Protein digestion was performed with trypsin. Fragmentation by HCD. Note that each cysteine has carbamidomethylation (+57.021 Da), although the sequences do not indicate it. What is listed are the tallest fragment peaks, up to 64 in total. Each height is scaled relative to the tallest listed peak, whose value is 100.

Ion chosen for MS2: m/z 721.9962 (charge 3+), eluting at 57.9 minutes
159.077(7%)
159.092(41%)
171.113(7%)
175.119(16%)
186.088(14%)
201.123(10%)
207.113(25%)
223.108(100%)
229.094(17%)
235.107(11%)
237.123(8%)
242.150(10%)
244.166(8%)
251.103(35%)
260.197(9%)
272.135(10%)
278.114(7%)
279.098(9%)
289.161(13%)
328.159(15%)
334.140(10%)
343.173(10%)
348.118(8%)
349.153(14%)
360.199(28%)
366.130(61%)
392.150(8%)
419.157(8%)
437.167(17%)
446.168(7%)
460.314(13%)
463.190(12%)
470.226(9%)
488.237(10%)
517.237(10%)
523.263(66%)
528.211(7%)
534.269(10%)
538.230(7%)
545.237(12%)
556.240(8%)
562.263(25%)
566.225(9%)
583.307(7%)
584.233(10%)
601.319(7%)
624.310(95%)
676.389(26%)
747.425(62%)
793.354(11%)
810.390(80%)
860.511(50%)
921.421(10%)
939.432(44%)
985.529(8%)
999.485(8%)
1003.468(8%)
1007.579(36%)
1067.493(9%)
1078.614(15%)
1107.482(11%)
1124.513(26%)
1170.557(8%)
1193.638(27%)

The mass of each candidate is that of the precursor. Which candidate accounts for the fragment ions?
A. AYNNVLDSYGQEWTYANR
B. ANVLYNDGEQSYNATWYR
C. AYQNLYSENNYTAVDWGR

Answer: A
Matched b and y ions: 13 for A, 3 for B and 2 for C.

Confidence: 0.99
Peak assignments: immonium W 159.092, y1 175.119, int(GQ) 186.088, a2 207.113, int(NN) 229.094, b2 235.107, y2-NH3 272.135, int(YN) 278.114, y2 289.161, int(NNV) 328.159, y3-NH3 343.173, b3 349.153, y3 360.199, b4-NH3 446.168, b4 463.190, y4 523.263, a5 534.269, b5-NH3 545.237, b5 562.263, y5 624.310, y6 810.390, y7-H2O 921.421, y7 939.432, y8 1067.493, y9-NH3 1107.482, y9 1124.513
Another precursor seems to contribute: SYDAFIASESLIK (2+, m/z 722.37): b2 251.103, y2 260.197, b3 366.130, b4 437.167, y4 460.314, b5 584.233, y6 676.389, y7 747.425, y8 860.511, y9 1007.579, y10 1078.614, y11 1193.638